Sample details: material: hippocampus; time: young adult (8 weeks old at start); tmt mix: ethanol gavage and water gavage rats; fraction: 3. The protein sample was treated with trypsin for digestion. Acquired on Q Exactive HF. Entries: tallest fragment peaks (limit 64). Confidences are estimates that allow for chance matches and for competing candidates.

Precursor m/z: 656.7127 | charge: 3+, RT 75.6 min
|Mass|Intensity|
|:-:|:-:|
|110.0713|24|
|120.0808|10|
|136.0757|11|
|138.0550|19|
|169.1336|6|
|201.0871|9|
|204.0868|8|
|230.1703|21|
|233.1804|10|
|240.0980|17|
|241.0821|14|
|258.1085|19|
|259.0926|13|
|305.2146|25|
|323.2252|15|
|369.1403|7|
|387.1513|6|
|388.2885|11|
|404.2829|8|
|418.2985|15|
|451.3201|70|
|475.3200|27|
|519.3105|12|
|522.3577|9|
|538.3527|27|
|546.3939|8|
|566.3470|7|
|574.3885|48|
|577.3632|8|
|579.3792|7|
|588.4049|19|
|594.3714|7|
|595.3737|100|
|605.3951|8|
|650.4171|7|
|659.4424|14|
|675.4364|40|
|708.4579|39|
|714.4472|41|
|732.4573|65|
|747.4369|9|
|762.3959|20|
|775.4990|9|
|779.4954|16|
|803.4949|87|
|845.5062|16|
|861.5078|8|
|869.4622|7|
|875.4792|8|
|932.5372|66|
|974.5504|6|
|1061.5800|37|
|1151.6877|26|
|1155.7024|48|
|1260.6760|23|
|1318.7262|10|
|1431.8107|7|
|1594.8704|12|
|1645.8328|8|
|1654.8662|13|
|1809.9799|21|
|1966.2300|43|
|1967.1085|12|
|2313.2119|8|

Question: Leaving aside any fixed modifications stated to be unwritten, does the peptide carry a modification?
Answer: Yes, the peptide bears a TMTpro tag on the N-terminus and a TMTpro tag on K14.

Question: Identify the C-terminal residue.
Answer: Lysine (K)

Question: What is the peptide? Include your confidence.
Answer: (+304.21)-LGVTGAEEQALGSK(+304.21)
Probability: 99%

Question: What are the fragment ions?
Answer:
201.0871 internal-AE
240.0980 internal-EQ-H2O
241.0821 internal-EE-H2O
258.1085 internal-EQ
259.0926 internal-EE
305.2146 cleaved tag
369.1403 internal-EEQ-H2O
387.1513 internal-EEQ
418.2985 b1
451.3201 y1
475.3200 b2
538.3527 y2
546.3939 a3
574.3885 b3
577.3632 y3-H2O
595.3737 y3
675.4364 b4
708.4579 y4
714.4472 b5-H2O
732.4573 b5
775.4990 a6
779.4954 y5
803.4949 b6
932.5372 b7
1061.5800 b8
1260.6760 b10

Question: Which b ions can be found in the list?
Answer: b1, b2, b3, b4, b5, b6, b7, b8 and b10.

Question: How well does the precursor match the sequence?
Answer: Computed m/z 656.7134, giving -1.1 ppm error.

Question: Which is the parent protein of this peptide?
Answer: STE20-like serine/threonine-protein kinase (Slk, O08815), residues 656 to 669.

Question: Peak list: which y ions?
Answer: y1, y2, y3, y4 and y5.